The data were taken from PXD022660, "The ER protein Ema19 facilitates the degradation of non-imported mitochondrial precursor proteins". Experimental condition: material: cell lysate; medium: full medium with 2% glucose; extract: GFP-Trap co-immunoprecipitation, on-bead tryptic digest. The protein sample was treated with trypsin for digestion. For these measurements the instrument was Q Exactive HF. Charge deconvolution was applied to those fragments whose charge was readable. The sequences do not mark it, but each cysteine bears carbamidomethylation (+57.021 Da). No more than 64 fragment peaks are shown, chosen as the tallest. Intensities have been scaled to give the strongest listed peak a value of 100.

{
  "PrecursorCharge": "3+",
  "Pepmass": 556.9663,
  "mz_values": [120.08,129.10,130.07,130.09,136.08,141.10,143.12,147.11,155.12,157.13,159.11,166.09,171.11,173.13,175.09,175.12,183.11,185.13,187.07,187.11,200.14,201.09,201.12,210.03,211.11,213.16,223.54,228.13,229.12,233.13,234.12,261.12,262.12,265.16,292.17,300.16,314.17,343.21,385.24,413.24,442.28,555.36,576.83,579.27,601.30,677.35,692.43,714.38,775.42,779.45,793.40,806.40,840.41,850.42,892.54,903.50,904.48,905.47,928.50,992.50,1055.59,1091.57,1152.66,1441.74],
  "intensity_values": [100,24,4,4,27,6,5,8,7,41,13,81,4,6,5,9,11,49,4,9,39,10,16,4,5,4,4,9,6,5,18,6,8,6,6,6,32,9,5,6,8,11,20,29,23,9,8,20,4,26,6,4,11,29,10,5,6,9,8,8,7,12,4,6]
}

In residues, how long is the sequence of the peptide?
15 residues long.

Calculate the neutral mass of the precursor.
The neutral mass is 1667.877 Da, from (m/z − 1.00728) × 3.

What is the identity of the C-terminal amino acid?
Residue: arginine (R).

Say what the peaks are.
{"y1 +R": 175.12, "y3 +AP": 343.21, "y4 +V": 442.28, "y5 +L": 555.36, "y7 +SH": 779.45, "y8 +L": 892.54, "y10 +PY": 1152.66, "y10^2": 576.83, "y13 +SSD": 1441.74, "b2 +NL": 228.13, "b2-NH3": 211.11, "a2": 200.14, "Y immonium": 136.08}

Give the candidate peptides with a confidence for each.
NLSSDPYLSHLVAPR [0.90]

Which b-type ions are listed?
b2.

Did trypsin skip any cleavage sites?
None present.

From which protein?
Inhibitory regulator protein IRA2 (IRA2, P19158, Saccharomyces cerevisiae), residues 931 to 945.

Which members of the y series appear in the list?
y1, y3, y4, y5, y7, y8, y10 and y13.